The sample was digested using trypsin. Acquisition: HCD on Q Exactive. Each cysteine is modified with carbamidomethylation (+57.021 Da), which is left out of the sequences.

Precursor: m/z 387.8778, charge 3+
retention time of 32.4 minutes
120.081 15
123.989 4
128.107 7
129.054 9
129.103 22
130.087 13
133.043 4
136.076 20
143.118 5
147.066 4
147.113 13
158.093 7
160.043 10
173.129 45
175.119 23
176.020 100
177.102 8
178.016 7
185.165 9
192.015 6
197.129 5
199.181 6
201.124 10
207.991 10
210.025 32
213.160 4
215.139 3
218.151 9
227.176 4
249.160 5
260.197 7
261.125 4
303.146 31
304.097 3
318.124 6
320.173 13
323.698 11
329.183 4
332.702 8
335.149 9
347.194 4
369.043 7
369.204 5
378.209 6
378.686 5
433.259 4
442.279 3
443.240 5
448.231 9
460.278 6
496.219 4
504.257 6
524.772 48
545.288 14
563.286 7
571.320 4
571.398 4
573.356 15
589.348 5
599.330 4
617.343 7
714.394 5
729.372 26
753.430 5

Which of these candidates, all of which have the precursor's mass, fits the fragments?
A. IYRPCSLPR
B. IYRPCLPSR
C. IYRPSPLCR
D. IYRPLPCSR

C

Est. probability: 99%
Fragment assignments: 524.772: y8++; 729.372: y6+; 175.119: y1+; 136.076: immonium Y; 545.288: y4+; 335.149: y2+; 448.231: y3+; 617.343: b5+; 158.093: y1-NH3+; 318.124: y2-NH3+; 504.257: int(YRPS); 714.394: b6+; 589.348: a5+; 443.240: y7++; 249.160: a2+; 133.043: immonium C(cam); 599.330: b5-H2O+; 433.259: b3+